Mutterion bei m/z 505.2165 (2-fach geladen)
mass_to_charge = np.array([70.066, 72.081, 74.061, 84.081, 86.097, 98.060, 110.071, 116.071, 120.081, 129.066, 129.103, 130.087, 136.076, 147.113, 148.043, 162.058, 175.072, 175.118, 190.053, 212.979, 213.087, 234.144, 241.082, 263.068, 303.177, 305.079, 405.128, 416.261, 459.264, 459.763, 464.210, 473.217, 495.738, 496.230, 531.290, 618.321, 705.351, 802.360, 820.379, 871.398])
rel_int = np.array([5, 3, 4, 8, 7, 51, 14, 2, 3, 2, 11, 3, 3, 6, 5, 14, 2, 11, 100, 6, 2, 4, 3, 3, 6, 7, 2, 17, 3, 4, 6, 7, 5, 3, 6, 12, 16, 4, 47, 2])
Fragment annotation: imm L/I = 86.097, a1 = 162.058, internal SS = 175.072, y1 = 175.118, b1 = 190.053, b2-CH4SO = 241.082, y2 = 303.177, b2 = 305.079, internal DSSD = 405.128, y3 = 416.261, prec-CH4SO++ = 473.217, y4 = 531.290, y5 = 618.321, y6 = 705.351, y7-H2O = 802.360, y7 = 820.379
Match: (ac)-M(ox)DSSDIQR
Match probability: 0.99
Next best: none found
Calculated monoisotopic mass: 1008.4182 Da | Share of listed intensity explained: 63% | Cleavages seen: 7 of 7 | Protein: Kynurenine 3-monooxygenase (KMO, A0A3Q1M294) | Precursor neutral mass: 1008.418 Da

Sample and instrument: Source species: Bos taurus. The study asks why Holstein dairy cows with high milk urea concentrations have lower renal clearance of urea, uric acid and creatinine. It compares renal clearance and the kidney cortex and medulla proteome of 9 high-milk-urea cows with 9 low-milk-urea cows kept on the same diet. Conditions of this sample: strain: German Holstein; material: kidney cortex and medulla; medium: total mixed ration, 15% crude protein. Proteolysis was carried out with trypsin. Instrument: Q Exactive HF.